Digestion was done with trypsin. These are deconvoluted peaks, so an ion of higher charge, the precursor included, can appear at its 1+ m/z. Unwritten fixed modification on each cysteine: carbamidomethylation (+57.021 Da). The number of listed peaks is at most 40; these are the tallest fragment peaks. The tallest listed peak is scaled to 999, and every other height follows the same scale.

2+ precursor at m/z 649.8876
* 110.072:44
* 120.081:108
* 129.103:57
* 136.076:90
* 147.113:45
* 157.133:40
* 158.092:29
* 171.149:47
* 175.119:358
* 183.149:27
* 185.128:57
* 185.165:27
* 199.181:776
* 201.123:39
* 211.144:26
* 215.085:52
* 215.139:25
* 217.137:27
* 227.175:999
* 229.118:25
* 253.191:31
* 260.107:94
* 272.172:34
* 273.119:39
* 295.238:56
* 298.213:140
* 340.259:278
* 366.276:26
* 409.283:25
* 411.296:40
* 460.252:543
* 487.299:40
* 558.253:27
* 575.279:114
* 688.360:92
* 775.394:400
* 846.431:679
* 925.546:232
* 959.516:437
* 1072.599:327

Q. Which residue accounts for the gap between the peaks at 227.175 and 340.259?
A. Delta = 113.084; match: leucine or isoleucine (L/I) (residue mass 113.084).

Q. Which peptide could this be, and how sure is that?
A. LLLLASIDGLDR
Confidence: 99%

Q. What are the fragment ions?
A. 157.133 int LA-CO; 158.092 y1-NH3; 175.119 y1; 185.128 int LA; 199.181 a2; 201.123 int SI; 227.175 b2; 229.118 int ID; 273.119 y2-NH3; 298.213 int LLA; 340.259 b3; 411.296 int LLLA; 460.252 y4; 558.253 y5-NH3; 575.279 y5; 688.360 y6; 775.394 y7; 846.431 y8; 959.516 y9; 1072.599 y10

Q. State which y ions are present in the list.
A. y1, y4, y5, y6, y7, y8, y9 and y10.

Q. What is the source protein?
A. Protein phosphatase methylesterase 1 (LOC118278094, A0A2H1X4G4, Spodoptera frugiperda), residues 339 to 350.

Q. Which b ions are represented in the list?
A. b2 and b3.

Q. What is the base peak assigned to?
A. m/z 227.175 is due to b2, that is, the first 2 residues (LL), charge 1+.